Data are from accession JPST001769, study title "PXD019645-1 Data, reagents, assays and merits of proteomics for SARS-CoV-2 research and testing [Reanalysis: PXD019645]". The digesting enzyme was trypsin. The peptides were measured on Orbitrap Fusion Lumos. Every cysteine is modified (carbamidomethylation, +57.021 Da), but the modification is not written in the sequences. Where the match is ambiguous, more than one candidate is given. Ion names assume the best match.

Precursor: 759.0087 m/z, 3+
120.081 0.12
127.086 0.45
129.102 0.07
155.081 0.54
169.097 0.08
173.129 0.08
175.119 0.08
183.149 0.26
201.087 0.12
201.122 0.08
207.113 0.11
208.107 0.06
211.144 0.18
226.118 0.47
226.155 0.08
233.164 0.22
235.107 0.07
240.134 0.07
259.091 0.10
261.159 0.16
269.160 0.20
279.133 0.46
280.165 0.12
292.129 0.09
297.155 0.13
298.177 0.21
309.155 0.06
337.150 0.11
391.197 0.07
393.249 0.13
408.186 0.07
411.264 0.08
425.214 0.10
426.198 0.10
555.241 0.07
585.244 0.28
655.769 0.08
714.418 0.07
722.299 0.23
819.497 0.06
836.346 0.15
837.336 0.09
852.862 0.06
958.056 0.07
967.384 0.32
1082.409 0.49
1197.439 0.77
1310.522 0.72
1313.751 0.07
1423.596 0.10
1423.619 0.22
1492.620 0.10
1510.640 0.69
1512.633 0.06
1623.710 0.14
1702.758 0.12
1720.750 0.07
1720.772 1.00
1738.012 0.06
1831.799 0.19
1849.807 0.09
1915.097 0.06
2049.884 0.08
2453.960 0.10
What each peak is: y1 at 175.119, y3 at 425.214, y4 at 585.244, y5 at 722.299, y6 at 836.346, y7 at 967.384, y8 at 1082.409, y9 at 1197.439, y10 at 1310.522, y10++ at 655.769, y11 at 1423.619, y12 at 1510.640, y13 at 1623.710, y14 at 1720.772, y15 at 1849.807, y17 at 2049.884, b2 at 155.081, b3 at 226.118, b4 at 297.155, b5 at 426.198, b6 at 555.241, y12-H2O at 1492.620, y14-H2O at 1702.758, y15-H2O at 1831.799, b3-H2O at 208.107, b5-H2O at 408.186, a2 at 127.086, a4 at 269.160, int PA at 169.097, int LS-CO at 173.129, int PL-CO at 183.149, int AE at 201.087, int LS at 201.122, int PL at 211.144, int PAA at 240.134, int EE at 259.091, int PLS-H2O at 280.165, int PLS at 298.177
Best match: GPAAEEPLSLLDDMNHCYSR
Confidence: near certain, 99%
Chemical formula: C95H147N27O34S2
Precursor error: -0.1 ppm
Explained intensity: 78%
Backbone bonds with an ion: 17 of 19
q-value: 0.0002
Stretches of unproven order: G1-P2, Y18-S19